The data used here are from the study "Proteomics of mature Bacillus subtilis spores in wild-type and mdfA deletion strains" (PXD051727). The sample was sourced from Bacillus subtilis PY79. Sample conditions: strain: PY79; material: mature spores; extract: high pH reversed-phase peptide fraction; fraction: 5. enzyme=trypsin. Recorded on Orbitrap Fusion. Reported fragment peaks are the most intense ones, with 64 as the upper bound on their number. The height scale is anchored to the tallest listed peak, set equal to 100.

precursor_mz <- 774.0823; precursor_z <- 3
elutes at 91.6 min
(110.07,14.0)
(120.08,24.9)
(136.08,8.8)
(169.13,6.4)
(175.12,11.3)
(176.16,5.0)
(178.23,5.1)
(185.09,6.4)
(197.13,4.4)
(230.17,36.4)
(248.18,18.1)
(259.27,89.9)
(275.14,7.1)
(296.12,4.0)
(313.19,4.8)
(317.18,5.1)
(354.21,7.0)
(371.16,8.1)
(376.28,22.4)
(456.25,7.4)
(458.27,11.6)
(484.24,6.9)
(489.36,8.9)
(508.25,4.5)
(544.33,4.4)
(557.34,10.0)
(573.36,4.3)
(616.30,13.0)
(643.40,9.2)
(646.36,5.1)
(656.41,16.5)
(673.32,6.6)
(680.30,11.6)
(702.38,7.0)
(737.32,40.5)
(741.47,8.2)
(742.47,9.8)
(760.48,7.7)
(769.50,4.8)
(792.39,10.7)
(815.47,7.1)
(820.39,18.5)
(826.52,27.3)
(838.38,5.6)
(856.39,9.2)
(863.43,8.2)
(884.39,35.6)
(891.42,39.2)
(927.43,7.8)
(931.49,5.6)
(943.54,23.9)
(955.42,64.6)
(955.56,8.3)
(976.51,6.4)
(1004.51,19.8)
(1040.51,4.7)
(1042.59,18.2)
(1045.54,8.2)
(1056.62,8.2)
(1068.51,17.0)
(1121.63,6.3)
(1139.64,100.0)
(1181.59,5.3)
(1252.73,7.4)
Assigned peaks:
mz,ion
175.12,y1
458.27,y4
557.34,y5
656.41,y6
769.50,y7
826.52,y8
955.56,y9
1042.59,y10
1139.64,y11
1252.73,y12
508.25,b2
680.30,b4
737.32,b5
884.39,b6
955.42,b7
1068.51,b8
1181.59,b9
354.21,y3-NH3
1121.63,y11-H2O
616.30,b4-CH4SO
673.32,b5-CH4SO
820.39,b6-CH4SO
891.42,b7-CH4SO
1004.51,b8-CH4SO
856.39,a6
927.43,a7
1040.51,a8
169.13,internal-PV-CO
185.09,internal-PS
197.13,internal-PV
371.16,internal-PSEG
484.24,internal-PSEGI
120.08,imm. F
230.17,tag ion
Match: (+229.16)-MM(+15.99)GDGFAILPSEGIVVSPVR
Assignment confidence: 0.65
Competing matches: (+229.16)-M(+15.99)MGDGFAILPSEGIVVSPVR, 0.35
Source protein: PTS system glucose-specific EIICBA component (ptsG, P20166)
Residues: 575-594
Likely also present: (+229.16)-NLSVVSGGIVIDVSDM(+15.99)NK(+229.16) [z=3] - y1 376.28, b3 544.33, b4 643.40, b5 742.47, b8 943.54, b9 1056.62